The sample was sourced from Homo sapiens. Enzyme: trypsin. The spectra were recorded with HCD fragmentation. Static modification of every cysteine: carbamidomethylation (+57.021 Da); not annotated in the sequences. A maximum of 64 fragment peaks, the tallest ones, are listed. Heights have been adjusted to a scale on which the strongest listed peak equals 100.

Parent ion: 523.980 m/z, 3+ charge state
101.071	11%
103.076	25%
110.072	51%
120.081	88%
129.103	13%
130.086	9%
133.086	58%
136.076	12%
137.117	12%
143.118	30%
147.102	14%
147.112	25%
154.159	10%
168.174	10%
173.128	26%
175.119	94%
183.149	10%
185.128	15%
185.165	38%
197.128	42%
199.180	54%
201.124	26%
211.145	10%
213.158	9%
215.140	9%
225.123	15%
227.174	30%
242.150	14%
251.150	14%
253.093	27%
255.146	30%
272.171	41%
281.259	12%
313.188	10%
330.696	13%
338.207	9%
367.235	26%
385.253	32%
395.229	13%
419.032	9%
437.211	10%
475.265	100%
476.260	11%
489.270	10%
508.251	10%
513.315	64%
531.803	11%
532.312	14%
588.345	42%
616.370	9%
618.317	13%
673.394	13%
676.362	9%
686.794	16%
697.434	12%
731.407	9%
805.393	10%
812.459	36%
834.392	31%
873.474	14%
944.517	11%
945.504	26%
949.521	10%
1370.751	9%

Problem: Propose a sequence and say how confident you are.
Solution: (-17.03)-QLGLLLHDAIQIPR, 0.90

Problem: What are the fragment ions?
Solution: 175.119 (y1) | 272.171 (y2) | 385.253 (y3) | 513.315 (y4) | 697.434 (y6) | 812.459 (y7) | 949.521 (y8) | 475.265 (y8^2) | 531.803 (y9^2) | 588.345 (y10^2) | 673.394 (y12^2) | 225.123 (b2) | 395.229 (b4) | 873.474 (b8) | 944.517 (b9) | 255.146 (y2-17) | 197.128 (a2) | 367.235 (a4) | 183.149 (int IP-28) | 185.128 (int AI) | 199.180 (int LL-28) | 211.145 (int IP) | 227.174 (int LL) | 242.150 (int IQ) | 251.150 (int LH) | 253.093 (int HD) | 313.188 (int AIQ) | 437.211 (int LHDA) | 101.071 (immonium Q) | 110.072 (immonium H)